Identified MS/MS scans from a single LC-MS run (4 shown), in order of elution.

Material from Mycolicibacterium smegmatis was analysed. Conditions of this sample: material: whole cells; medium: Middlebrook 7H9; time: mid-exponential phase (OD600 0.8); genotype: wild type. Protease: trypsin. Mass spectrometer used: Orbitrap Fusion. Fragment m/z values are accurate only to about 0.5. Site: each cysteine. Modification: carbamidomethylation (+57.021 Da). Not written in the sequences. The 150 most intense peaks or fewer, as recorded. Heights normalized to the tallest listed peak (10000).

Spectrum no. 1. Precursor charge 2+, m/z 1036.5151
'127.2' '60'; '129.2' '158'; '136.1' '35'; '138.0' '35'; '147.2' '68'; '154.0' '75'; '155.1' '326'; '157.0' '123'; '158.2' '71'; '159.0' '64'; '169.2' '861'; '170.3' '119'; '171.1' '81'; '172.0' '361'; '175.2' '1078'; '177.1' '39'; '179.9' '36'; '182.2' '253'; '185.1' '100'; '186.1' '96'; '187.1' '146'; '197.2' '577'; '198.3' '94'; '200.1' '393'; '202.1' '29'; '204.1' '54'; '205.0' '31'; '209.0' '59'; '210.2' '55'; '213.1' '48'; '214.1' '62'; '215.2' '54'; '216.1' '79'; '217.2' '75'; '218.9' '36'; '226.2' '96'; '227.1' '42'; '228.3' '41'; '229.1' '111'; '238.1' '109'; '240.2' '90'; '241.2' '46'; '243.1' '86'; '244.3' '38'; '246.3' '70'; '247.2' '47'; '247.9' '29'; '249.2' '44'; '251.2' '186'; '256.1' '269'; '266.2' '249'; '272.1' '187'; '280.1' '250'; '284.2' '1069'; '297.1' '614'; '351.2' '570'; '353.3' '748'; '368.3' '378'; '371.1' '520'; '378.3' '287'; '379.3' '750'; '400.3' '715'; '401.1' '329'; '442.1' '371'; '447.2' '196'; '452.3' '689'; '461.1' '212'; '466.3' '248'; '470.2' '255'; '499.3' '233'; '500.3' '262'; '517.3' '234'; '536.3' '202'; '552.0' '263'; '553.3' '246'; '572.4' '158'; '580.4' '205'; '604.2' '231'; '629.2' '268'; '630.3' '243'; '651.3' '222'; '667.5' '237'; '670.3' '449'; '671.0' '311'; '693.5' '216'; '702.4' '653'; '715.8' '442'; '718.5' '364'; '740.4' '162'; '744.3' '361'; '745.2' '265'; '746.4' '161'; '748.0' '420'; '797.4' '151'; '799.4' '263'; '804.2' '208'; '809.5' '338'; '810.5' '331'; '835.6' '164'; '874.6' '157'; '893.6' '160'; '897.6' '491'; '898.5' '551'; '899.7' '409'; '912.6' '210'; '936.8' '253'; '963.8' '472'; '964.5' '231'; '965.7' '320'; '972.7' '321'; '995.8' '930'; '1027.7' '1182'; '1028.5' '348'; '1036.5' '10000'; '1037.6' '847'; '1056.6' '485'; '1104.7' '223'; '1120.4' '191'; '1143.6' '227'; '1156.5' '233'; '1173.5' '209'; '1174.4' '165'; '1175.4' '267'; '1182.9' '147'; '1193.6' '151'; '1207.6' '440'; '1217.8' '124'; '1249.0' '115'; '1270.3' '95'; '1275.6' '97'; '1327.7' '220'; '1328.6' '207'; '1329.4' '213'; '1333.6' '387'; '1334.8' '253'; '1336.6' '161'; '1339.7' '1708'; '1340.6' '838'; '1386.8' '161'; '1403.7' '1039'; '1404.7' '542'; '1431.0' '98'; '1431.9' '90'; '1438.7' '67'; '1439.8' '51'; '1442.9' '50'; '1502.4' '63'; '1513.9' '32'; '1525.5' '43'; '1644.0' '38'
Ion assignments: y1 +R (175.2), y8 (1120.4), y9 +S (1207.6), y11 +PV (1403.7), y11^2 (702.4), y17^2 (972.7), b2 +QA (200.1), b3 +P (297.1), y1-H2O (157.0), y4-NH3 (536.3), b2-H2O (182.2), b3-NH3 (280.1), b4-H2O (378.3), b4-NH3 (379.3), b5-NH3 (466.3), b7-H2O (651.3), a2 (172.0), a4 (368.3), precursor-H2O^2 (1027.7), imm Y (136.1), y11 isotope (1404.7)
Assignment: QAPVSSVPVSYM(+15.99)QEQHLR - 99%
Precursor error: -0.0 ppm
Observed mass: 2071.016 Da
Stretches of unproven order: V4-V7, P8-V9, Y11-L17

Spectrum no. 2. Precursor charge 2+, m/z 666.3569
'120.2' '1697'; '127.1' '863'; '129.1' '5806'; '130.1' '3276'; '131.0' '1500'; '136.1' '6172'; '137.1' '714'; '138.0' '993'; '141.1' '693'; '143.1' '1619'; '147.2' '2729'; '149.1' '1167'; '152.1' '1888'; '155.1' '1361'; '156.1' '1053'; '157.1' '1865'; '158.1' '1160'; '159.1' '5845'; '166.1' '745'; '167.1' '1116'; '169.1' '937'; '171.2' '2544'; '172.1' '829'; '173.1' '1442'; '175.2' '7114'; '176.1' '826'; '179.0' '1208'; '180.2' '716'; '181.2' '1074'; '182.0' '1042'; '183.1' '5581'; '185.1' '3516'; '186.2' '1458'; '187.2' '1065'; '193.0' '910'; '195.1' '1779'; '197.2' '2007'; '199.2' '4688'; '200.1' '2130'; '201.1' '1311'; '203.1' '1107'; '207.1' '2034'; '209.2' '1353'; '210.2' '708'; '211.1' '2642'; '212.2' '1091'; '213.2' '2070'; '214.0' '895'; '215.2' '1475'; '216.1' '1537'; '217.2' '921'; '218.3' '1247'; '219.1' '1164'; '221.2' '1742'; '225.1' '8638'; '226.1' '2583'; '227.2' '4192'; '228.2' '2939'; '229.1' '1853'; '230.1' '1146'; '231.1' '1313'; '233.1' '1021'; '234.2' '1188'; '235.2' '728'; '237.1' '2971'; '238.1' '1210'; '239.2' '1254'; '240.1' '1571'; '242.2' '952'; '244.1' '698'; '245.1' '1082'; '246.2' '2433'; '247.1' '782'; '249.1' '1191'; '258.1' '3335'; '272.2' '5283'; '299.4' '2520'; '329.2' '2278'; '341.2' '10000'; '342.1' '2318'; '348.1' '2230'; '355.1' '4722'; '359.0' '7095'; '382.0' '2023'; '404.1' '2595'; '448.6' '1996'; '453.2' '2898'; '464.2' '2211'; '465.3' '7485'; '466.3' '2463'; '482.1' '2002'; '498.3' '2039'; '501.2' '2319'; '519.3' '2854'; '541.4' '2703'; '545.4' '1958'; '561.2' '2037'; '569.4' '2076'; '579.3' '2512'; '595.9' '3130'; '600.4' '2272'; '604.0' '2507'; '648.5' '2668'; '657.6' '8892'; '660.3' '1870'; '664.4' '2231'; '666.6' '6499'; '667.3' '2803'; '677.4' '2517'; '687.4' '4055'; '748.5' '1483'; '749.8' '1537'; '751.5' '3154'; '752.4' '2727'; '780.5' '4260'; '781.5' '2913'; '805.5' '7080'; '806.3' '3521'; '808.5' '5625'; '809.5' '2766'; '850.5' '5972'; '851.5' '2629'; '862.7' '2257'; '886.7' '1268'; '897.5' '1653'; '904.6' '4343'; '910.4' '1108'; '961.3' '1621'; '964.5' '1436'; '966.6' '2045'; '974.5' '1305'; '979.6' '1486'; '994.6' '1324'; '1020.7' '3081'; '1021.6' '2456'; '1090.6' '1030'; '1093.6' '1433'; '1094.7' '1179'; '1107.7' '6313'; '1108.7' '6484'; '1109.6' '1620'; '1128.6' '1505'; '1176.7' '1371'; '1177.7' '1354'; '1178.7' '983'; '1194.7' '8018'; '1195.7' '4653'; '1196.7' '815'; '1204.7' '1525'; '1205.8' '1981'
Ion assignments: y1 +R (175.2), y7 (850.5), y9 +GL (1020.7), y10 +S (1107.7), y11 +S (1194.7), b2 +HS (225.1), b6 (569.4), b9 +VQT (897.5), y10-NH3 (1090.6), y11-H2O (1176.7), b2-H2O (207.1), a2 (197.2), precursor-H2O^2 (657.6), imm F (120.2), y7 isotope (851.5), y9 isotope (1021.6), y11 isotope (1195.7)
Assignment: HSSGLSVQTFLR - 99%
Precursor error: -0.1 ppm
Protein's organism: Mycolicibacterium smegmatis
Observed mass: 1330.699 Da
Stretches of unproven order: G4-L5, V7-T9, F10-L11

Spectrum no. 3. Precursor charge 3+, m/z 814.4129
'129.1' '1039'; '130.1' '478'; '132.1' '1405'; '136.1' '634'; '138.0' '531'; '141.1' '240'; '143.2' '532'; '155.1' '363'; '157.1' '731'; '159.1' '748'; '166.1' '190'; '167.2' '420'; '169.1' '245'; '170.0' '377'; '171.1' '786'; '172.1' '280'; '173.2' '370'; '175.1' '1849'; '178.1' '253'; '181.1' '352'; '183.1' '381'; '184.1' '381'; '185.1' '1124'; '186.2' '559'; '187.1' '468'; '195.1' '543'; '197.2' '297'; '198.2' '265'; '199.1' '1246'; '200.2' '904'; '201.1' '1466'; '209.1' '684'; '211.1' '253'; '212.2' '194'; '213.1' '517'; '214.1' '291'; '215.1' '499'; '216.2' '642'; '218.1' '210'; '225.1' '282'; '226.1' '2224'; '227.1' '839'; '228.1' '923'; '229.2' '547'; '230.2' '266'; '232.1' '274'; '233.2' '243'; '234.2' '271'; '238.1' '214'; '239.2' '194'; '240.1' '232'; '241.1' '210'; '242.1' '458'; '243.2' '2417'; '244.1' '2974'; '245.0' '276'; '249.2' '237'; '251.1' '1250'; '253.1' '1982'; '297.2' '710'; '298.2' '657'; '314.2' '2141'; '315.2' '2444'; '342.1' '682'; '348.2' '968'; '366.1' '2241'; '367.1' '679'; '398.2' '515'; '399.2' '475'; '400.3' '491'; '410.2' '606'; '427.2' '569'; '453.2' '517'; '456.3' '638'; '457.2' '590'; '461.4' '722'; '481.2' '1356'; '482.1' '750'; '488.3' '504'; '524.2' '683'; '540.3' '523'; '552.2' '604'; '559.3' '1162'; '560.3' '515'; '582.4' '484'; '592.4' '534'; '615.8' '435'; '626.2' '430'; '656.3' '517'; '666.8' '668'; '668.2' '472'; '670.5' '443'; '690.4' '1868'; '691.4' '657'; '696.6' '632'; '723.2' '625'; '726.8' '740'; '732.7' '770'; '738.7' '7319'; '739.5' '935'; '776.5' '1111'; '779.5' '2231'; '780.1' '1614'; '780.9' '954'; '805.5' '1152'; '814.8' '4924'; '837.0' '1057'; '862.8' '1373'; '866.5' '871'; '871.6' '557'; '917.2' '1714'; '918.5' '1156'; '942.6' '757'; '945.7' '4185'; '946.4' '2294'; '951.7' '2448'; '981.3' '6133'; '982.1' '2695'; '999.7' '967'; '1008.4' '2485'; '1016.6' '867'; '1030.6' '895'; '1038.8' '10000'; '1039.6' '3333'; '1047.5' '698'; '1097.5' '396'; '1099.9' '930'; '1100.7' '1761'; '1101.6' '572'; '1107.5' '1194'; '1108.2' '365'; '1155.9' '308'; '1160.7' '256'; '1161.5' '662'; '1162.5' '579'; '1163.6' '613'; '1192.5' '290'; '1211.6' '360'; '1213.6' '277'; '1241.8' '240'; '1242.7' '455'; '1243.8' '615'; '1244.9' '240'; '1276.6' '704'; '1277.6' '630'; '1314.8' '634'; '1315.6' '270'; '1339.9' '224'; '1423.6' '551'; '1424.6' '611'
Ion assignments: y1 +R (175.1), y4 +PSP (456.3), y8 (1016.6), y9^2 +T (559.3), y13^2 (779.5), y14^2 +D (837.0), y15^2 +C (917.2), y16^2 +G (945.7), y17^2 +A (981.3), y18^2 +D (1038.8), y19^2 +H (1107.5), y19^3 (738.7), y20^3 +L (776.5), b3 +DLH (366.1), b4 +D (481.2), b5 +A (552.2), b11 (1211.6), b3-H2O (348.2), a2 (201.1), imm Y (136.1), b3 isotope (367.1)
Assignment: DLHDAGCDIITITQYLRPSPR - 99%
Precursor error: -0.0 ppm
Protein's organism: Mycolicibacterium smegmatis
Observed mass: 2440.217 Da
Stretches of unproven order: I9-T11, Q14-R17, P18-P20

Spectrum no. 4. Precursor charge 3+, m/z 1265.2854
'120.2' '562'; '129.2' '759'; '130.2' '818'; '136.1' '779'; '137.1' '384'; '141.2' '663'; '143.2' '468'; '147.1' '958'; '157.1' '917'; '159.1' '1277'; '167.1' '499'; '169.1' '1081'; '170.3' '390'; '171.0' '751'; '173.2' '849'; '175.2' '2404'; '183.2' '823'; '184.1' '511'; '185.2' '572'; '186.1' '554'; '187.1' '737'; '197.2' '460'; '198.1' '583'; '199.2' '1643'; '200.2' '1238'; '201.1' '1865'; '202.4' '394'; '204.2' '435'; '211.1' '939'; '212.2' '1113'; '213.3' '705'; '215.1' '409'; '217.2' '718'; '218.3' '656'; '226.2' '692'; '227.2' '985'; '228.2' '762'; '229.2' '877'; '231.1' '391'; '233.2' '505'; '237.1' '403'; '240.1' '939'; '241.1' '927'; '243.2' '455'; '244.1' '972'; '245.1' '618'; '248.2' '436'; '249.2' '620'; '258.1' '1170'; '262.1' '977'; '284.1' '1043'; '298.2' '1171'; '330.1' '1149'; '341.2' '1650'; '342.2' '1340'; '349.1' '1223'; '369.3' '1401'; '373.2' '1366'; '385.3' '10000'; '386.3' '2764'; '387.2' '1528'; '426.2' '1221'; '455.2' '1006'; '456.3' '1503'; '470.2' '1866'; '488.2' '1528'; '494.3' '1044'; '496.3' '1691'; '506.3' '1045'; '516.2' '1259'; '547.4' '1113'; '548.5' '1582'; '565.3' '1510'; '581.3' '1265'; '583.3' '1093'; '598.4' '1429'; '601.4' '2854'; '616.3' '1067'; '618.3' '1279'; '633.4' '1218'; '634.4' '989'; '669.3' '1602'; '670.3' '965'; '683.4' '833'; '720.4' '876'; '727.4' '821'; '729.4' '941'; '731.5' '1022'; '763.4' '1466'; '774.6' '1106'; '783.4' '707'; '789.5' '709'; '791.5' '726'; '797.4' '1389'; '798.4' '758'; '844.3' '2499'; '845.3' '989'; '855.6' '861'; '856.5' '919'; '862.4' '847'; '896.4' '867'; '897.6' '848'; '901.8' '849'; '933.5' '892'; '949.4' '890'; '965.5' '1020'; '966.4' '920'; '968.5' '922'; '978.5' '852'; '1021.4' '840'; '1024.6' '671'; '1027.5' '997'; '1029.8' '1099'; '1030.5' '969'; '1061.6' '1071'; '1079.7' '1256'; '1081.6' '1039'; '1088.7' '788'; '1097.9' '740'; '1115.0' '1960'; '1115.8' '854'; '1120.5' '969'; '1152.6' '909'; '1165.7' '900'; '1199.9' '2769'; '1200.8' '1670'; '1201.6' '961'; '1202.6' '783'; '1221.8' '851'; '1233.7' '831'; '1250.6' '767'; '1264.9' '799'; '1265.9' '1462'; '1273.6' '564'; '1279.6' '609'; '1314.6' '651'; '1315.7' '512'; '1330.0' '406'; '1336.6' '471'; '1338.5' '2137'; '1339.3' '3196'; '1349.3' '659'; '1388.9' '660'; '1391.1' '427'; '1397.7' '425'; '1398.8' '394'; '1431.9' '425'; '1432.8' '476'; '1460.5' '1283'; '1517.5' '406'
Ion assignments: y1 +R (175.2), y3 +PL (385.3), y7 (727.4), y20^2 (965.5), y21^2 +Q (1029.8), y27^2 (1338.5), b2 +GT (159.1), b5 +AEE (488.2), b6 +Q (616.3), b7 +F (763.4), b9 +LG (933.5), b19^2 (968.5), y1-H2O (157.1), b2-H2O (141.2), b3-H2O (212.2), b4-H2O (341.2), b5-H2O (470.2), b13-NH3 (1336.6), imm F (120.2), y3 isotope (386.3)
Assignment: GTAEEQFLGSVFSNVAVQAGDTFERPSAGGGGLGDPLR - 90%
Precursor error: +0.0 ppm
Protein's organism: Mycolicibacterium smegmatis
Observed mass: 3792.834 Da
Stretches of unproven order: G1-T2, A3-E5, L8-G9, S10-V11, F12-V17, G20-G31, G32-D35, P36-L37